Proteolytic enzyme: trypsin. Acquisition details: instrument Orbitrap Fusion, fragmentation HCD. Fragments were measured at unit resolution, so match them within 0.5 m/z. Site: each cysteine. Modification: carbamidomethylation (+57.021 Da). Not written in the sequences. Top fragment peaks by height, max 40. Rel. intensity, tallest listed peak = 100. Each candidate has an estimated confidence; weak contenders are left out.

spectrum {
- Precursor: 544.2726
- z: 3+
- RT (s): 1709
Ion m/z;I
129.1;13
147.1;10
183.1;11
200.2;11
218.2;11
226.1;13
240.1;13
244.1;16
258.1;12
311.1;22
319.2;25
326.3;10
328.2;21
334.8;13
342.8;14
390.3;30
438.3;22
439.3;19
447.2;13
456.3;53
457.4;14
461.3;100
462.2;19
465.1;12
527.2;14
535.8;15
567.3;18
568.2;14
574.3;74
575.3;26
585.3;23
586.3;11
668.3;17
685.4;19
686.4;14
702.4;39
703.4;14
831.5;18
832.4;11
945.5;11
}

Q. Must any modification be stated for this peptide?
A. Nope.

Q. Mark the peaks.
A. 147.1 y1 | 218.2 y2 | 319.2 y3 | 390.3 y4 | 461.3 y5 | 574.3 y6 | 702.4 y7 | 831.5 y8 | 945.5 y9 | 328.2 b3 | 585.3 b5 | 129.1 y1-H2O | 342.8 y7-H2O²⁺ | 183.1 b2-NH3 | 311.1 b3-NH3 | 438.3 b4-H2O | 567.3 b5-H2O | 668.3 b6-H2O | 200.2 b2 or y2-H2O | 456.3 b4 or b8-H2O²⁺ | 462.2 y5 13C | 575.3 y6 13C | 586.3 b5 13C | 703.4 y7 13C | 832.4 y8 13C

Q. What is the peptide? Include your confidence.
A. QAQQETNEQIAATAK
Match probability: 0.99
Close rivals: nothing close

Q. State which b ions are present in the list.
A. b3 and b5.

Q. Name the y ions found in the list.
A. y1, y2, y3, y4, y5, y6, y7, y8 and y9.